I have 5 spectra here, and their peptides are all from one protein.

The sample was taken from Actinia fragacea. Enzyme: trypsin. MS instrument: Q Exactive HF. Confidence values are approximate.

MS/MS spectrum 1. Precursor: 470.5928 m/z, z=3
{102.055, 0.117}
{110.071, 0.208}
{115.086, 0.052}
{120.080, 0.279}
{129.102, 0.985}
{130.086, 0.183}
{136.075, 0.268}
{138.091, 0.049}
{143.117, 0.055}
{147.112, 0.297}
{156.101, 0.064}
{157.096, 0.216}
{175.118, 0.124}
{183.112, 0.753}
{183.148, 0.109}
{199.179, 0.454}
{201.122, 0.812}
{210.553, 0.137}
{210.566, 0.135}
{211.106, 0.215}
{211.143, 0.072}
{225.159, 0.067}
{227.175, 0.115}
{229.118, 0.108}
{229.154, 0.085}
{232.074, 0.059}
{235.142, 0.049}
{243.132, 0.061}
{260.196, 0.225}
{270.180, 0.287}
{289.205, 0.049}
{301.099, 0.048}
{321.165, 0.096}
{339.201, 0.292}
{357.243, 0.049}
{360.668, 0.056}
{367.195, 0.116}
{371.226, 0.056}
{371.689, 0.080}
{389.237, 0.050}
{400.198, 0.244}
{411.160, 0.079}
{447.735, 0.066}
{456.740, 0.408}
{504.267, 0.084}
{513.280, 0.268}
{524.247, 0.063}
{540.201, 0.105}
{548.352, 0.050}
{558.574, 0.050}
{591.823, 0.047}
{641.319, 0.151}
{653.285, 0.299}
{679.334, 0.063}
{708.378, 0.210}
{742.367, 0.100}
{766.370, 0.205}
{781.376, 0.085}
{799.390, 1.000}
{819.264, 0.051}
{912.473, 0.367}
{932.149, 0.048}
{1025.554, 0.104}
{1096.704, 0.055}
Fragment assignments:
- y1 +K, 147.112
- y2 +L, 260.196
- y3 +E, 389.237
- y4 +D, 504.267
- y5 +H, 641.319
- y5(2+), 321.165
- y6 +T, 742.367
- y6(2+), 371.689
- y7 +G, 799.390
- y7(2+), 400.198
- y8 +L, 912.473
- y8(2+), 456.740
- y9 +L, 1025.554
- y9(2+), 513.280
- b2 +EV, 229.118
- y1-H2O, 129.102
- y1-NH3, 130.086
- y3-H2O, 371.226
- y7-H2O, 781.376
- y8-H2O(2+), 447.735
- b2-H2O, 211.106
- b4-H2O, 367.195
- a1, 102.055
- a2, 201.122
- internal VG, 157.096
- internal LL-CO, 199.179
- internal LL, 227.175
- internal EL, 243.132
- internal GVL, 270.180
- internal GTHD, 411.160
- imm. H, 110.071
ID: EVGVLLGTHDELK
Estimated confidence: high, 99%

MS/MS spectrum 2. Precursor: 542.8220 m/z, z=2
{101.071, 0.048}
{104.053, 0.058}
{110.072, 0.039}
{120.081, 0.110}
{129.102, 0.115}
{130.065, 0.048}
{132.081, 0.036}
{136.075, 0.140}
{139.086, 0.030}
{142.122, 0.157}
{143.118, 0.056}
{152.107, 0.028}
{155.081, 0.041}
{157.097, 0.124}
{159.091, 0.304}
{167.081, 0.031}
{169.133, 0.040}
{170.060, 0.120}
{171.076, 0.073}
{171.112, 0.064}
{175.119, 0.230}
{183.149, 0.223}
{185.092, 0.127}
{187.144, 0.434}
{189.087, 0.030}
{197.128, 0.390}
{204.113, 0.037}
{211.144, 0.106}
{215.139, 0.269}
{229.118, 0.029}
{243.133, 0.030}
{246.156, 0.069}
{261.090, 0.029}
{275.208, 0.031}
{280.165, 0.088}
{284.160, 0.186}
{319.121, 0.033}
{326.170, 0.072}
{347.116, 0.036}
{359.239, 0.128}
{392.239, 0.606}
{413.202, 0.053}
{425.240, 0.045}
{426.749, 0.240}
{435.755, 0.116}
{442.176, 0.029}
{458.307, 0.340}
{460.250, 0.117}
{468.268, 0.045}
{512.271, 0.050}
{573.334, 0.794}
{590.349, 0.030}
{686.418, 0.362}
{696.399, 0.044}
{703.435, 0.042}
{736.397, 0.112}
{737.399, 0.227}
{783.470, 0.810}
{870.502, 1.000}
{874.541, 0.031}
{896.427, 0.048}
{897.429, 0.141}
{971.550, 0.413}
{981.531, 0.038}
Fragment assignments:
- y1 +R, 175.119
- y2 +A, 246.156
- y3 +I, 359.239
- y4 +V, 458.307
- y5 +D, 573.334
- y6 +I, 686.418
- y7 +P, 783.470
- y7(2+), 392.239
- y8 +S, 870.502
- y8(2+), 435.755
- y9 +T, 971.550
- b2 +IT, 215.139
- y8-H2O(2+), 426.749
- b2-H2O, 197.128
- b3-H2O, 284.160
- a2, 187.144
- internal SP-CO, 157.097
- internal SP-H2O, 167.081
- internal TS-H2O, 171.076
- internal PI-CO, 183.149
- internal SP, 185.092
- internal TS, 189.087
- internal PI, 211.144
- internal ID, 229.118
- internal PID, 326.170
- internal SPID, 413.202
- internal PIDV, 425.240
ID: ITSPIDVIAR
Estimated confidence: high, 99%

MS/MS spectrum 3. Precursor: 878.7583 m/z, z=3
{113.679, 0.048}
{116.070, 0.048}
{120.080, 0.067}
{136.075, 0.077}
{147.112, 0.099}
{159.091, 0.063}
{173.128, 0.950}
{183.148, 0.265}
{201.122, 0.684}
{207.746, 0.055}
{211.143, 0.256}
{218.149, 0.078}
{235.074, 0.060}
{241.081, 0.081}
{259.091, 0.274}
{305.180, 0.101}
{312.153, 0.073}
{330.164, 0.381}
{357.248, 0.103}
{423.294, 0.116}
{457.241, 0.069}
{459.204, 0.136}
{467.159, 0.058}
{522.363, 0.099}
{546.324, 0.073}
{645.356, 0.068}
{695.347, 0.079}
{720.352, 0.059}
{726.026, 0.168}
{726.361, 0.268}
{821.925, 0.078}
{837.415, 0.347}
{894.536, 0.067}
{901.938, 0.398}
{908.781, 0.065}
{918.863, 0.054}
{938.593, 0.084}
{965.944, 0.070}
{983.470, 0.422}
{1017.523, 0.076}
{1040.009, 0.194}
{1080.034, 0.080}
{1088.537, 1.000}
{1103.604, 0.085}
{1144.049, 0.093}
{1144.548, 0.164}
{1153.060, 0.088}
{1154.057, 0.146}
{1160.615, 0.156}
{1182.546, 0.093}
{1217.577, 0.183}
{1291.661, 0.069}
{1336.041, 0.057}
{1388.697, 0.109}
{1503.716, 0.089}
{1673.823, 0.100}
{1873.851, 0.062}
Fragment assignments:
- y1 +K, 147.112
- y2 +A, 218.149
- y3 +S, 305.180
- y5 +LQ, 546.324
- y9, 1017.523
- y12 +LEE, 1388.697
- y13 +D, 1503.716
- y15 +GI, 1673.823
- y15(2+), 837.415
- y16(2+) +E, 901.938
- y17(2+) +Y, 983.470
- y18(2+) +L, 1040.009
- y19(2+) +P, 1088.537
- y20(2+) +E, 1153.060
- y21(2+) +E, 1217.577
- b2 +SL, 201.122
- b3 +E, 330.164
- b4 +E, 459.204
- y19-NH3(2+), 1080.034
- y20-H2O(2+), 1144.049
- y20-NH3(2+), 1144.548
- b3-H2O, 312.153
- a2, 173.128
- internal PL-CO, 183.148
- internal PL, 211.143
- internal EE-H2O, 241.081
- internal EE, 259.091
- imm. Y, 136.075
ID: SLEEPLYEGIDLEEGREELQSAK
Estimated confidence: fairly high, 90%

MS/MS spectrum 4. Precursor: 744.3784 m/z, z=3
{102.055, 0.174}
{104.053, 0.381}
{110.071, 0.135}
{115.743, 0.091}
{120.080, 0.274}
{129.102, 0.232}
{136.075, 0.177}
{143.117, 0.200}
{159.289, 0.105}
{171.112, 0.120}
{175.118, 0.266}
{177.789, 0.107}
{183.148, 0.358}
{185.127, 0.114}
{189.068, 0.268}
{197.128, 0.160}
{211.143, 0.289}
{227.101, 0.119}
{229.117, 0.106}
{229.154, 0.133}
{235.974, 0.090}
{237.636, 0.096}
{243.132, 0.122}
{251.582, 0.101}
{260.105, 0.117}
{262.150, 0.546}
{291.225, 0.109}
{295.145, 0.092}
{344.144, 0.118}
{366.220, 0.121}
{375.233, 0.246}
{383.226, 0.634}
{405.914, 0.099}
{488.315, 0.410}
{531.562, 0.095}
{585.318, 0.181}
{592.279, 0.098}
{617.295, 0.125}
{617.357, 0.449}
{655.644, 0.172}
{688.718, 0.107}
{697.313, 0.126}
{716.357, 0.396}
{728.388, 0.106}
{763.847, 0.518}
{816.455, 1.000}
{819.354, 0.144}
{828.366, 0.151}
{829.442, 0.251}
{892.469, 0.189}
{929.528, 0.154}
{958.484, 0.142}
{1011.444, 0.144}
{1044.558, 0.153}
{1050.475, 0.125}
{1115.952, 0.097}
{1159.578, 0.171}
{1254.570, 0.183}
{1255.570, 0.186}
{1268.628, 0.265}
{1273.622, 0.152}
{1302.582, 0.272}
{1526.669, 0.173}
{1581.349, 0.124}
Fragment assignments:
- y1 +R, 175.118
- y2 +S, 262.150
- y3 +I, 375.233
- y4 +L, 488.315
- y5 +E, 617.357
- y7 +AQ, 816.455
- y8 +L, 929.528
- y9 +D, 1044.558
- y10 +D, 1159.578
- y11 +N, 1273.622
- b5, 617.295
- b6 +V, 716.357
- b7 +I, 829.442
- b8 +E, 958.484
- b11 +NDD, 1302.582
- y6-NH3, 728.388
- internal EDV, 344.144
- imm. E, 102.055
- imm. M, 104.053
ID: MLKEDVIENDDLAQELISR
Estimated confidence: high, 99%

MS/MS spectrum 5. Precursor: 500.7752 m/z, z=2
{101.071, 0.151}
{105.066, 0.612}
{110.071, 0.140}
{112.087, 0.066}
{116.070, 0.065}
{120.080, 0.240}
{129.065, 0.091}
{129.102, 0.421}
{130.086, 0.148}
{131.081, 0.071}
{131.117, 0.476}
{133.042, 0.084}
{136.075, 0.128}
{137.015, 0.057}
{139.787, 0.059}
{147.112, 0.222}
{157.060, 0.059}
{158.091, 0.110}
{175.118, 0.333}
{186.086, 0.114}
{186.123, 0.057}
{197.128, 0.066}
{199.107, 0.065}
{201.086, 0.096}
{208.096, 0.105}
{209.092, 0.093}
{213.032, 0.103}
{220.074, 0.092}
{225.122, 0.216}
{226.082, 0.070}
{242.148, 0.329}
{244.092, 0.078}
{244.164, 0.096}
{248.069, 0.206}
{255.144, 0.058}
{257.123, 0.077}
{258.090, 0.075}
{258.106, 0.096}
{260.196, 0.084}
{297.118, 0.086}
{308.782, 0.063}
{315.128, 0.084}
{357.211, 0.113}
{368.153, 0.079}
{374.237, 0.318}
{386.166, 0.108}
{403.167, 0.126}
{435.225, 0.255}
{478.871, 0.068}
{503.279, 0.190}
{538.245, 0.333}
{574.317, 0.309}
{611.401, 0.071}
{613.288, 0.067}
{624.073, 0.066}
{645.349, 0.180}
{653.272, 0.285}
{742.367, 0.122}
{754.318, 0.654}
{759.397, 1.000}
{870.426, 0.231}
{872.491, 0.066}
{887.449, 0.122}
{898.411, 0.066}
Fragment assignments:
- y1 +K, 147.112
- y2 +L, 260.196
- y3 +N, 374.237
- y4 +E, 503.279
- y5 +A, 574.317
- y6 +A, 645.349
- y7 +N, 759.397
- y8 +Q, 887.449
- b2 +IQ, 242.148
- y1-H2O, 129.102
- y1-NH3, 130.086
- y3-NH3, 357.211
- y7-NH3, 742.367
- y8-NH3, 870.426
- y8-H2O(2+), 435.225
- b2-NH3, 225.122
- internal NAA, 257.123
- internal AEN-H2O, 297.118
- internal AEN, 315.128
- internal NAAE, 386.166
- imm. Q, 101.071
ID: IQNAAENLK
Estimated confidence: high, 99%

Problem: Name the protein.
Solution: Nesprin-1-like (LOC116308019, A0A6P8J3K3, Actinia tenebrosa).